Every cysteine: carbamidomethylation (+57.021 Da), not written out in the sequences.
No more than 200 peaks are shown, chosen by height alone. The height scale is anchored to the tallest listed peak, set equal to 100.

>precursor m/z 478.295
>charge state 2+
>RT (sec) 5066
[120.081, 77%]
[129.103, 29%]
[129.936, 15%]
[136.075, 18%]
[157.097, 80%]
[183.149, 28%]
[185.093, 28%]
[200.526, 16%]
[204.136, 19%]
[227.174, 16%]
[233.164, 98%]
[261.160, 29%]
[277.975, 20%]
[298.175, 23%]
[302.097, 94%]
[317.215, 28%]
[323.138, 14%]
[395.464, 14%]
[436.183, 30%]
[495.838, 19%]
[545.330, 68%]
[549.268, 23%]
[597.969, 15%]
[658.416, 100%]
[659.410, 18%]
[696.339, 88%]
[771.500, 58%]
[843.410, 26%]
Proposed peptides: {"SPILLDLGK": 0.99}
Modifications: none | Elemental formula: C44H78N10O13 | Intensity explained: 40% | Bonds covered: 5 of 8 | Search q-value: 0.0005 | Protein: ATP-dependent helicase/deoxyribonuclease subunit B (rexB, A0A3Q8CJI2) | Species: Liquorilactobacillus hordei | Precursor neutral mass: 954.575 Da | Order not fixed by the main ion series: S1-P2, L5-D6, G8-K9
Annotation: 658.416 (y(6)), 157.097 (a(2)), 545.330 (y(5)), 771.500 (y(7)), 129.103 (y(1)-H2O), 317.215 (y(3)), 185.093 (b(2)), 298.175 (b(3)), 204.136 (y(2))

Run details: Conditions of this sample: organism: Liquorilactobacillus hordei; strain: TMW 1.1822; material: whole culture cells; treatment: none (single culture); time: 10 hour; medium: water kefir medium. Digest: trypsin. Acquisition details: instrument Q Exactive HF, fragmentation HCD.